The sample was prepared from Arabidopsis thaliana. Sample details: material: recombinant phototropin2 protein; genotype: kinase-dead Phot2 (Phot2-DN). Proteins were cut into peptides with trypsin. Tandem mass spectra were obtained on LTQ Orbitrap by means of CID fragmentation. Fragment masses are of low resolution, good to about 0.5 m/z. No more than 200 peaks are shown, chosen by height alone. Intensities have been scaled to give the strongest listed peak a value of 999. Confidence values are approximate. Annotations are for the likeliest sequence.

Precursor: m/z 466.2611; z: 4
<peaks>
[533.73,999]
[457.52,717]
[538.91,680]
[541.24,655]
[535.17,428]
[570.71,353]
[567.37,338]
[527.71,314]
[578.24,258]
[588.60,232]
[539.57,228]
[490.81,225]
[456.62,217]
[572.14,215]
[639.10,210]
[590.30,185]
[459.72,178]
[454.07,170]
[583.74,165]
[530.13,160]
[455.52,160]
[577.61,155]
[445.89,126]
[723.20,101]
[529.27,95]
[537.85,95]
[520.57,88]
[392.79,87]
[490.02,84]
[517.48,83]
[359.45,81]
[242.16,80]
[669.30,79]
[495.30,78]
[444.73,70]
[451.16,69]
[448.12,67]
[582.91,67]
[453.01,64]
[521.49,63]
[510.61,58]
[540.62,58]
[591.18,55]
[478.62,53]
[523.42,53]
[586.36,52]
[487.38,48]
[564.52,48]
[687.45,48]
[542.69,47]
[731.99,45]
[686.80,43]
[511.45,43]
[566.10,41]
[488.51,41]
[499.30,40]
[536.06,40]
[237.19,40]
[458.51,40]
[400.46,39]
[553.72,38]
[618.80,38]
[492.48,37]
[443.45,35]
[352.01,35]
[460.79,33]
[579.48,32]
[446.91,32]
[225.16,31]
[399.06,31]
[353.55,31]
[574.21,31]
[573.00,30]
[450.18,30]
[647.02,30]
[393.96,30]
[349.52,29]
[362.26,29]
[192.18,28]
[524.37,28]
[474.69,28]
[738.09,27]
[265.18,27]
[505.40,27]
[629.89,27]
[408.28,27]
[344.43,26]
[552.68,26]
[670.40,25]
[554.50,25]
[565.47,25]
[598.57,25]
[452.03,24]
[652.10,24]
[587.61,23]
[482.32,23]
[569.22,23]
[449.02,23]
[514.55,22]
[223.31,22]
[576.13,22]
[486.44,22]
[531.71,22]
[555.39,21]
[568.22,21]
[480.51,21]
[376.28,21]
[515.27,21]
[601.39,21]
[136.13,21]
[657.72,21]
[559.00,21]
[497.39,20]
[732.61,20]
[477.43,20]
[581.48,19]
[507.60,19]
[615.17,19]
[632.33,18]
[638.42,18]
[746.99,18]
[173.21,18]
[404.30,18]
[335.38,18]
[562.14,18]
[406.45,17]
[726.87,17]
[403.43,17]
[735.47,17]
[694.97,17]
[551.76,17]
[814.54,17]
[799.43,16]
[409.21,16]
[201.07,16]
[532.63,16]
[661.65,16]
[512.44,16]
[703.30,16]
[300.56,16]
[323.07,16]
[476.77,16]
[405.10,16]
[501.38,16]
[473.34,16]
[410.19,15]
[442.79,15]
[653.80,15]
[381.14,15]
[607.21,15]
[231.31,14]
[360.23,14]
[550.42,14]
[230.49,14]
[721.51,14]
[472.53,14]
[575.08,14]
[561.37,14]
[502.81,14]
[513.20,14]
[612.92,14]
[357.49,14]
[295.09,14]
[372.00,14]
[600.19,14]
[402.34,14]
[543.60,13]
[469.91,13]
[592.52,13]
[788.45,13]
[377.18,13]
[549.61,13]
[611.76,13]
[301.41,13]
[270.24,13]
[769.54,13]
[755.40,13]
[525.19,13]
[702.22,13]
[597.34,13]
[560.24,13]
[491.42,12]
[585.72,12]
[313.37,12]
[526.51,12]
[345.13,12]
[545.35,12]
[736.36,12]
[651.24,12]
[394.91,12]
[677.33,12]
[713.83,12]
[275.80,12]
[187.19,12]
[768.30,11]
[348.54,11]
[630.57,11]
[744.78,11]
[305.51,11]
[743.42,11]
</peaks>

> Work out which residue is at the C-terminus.
Lysine, symbol K.

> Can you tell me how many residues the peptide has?
It contains 17 residues.

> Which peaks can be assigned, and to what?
[(538.91, "y9++"), (588.60, "y10++ +V"), (392.79, "y10+++"), (639.10, "y11++ +T"), (517.48, "y14+++ +SGE"), (541.24, "y15+++ +A"), (583.74, "y16+++ +Q"), (242.16, "b2 +IQ"), (586.36, "b6"), (535.17, "b15+++"), (454.07, "y7++ or b13-H2O+++")]

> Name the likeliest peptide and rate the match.
  IQASGETVGLHHFKPIK, probability 99%

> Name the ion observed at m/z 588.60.
What appears at m/z 588.60 is y10++, namely the last 10 residues (VGLHHFKPIK), charge 2+.